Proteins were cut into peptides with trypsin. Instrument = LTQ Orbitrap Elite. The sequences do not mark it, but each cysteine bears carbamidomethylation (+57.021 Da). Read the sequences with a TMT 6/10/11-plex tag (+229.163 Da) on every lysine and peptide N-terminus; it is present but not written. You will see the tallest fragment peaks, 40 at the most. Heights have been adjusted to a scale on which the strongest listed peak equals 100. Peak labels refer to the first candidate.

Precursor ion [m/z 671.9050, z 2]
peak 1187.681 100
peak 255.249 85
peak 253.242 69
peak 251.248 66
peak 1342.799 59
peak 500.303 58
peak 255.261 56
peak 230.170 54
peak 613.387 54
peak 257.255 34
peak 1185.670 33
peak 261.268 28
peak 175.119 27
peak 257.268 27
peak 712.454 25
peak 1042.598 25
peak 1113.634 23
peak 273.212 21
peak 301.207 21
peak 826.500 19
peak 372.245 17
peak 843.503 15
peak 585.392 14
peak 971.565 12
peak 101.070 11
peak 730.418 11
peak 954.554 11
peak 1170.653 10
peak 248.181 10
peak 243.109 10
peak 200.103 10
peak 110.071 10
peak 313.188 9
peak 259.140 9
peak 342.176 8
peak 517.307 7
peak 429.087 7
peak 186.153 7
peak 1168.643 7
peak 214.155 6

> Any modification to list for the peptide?
Modifications to report: none.

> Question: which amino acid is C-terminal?
Arginine, i.e. R.

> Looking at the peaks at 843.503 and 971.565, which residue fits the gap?
Observed 128.062, residue mass 128.059, matched to glutamine (Q).

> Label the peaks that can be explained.
| m/z | ion |
|---|---|
| 175.119 | y1 |
| 517.307 | y4 |
| 730.418 | y6 |
| 843.503 | y7 |
| 971.565 | y8 |
| 1042.598 | y9 |
| 301.207 | b1 |
| 372.245 | b2 |
| 500.303 | b3 |
| 613.387 | b4 |
| 712.454 | b5 |
| 826.500 | b6 |
| 954.554 | b7 |
| 259.140 | y2-NH3 |
| 273.212 | a1 |
| 585.392 | a4 |
| 1342.799 | prec |
| 313.188 | AQI internal |
| 342.176 | VNQ internal |
| 101.070 | imm Q |
| 230.170 | whole tag |

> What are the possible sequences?
AAQIVNQLTR - confident, 99%

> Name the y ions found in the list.
y1, y4, y6, y7, y8 and y9.

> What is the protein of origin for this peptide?
Junction plakoglobin a (A0A3Q2EG32), residues 151 to 160.

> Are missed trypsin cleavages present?
There are none.